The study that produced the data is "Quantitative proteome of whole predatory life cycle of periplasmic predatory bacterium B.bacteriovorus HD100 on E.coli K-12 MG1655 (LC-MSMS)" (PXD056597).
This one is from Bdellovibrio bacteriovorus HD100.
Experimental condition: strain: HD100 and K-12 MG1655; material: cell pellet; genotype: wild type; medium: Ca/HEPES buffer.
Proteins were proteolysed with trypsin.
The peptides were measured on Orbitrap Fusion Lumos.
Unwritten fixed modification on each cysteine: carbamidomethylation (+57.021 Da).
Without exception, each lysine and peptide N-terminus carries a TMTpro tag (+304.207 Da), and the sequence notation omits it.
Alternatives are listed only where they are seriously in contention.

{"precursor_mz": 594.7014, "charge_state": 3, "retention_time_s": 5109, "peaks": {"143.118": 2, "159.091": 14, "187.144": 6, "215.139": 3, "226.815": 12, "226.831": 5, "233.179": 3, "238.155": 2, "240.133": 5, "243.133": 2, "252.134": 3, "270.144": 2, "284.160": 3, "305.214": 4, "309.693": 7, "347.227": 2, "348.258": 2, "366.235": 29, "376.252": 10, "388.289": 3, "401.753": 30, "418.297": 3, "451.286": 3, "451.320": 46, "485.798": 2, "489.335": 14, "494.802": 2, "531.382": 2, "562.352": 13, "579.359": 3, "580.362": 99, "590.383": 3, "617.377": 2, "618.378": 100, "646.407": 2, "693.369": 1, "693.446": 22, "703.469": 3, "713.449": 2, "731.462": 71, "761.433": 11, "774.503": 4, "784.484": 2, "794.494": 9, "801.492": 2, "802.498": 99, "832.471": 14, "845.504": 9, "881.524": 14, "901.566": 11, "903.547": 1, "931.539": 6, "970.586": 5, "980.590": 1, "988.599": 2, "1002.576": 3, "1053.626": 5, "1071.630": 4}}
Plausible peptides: {"ALELAVSTIEK": "99%"}
PTMs: only the fixed ones
Calculated mass: 1781.0795 Da
Error: +1.6 ppm
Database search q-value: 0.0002
Protein: Protein RecA (recA, P62212)
Taxon: Bdellovibrio bacteriovorus
Measured neutral mass: 1781.082 Da
Stretches of unproven order: none
Peak annotations:
int(TI-CO): 187.144
int(TI): 215.139
int(LE): 243.133
intact tag: 305.214
y3²⁺: 347.227
a1: 348.258
b1: 376.252
y1: 451.320
b2: 489.335
y2-H2O: 562.352
y2: 580.362
a3: 590.383
b3: 618.378
y3: 693.446
a4: 703.469
b4-H2O: 713.449
b4: 731.462
a5: 774.503
b5-H2O: 784.484
y4: 794.494
b5: 802.498
y5: 881.524
b6: 901.566
b7-H2O: 970.586
y6: 980.590
b7: 988.599
b8-H2O: 1071.630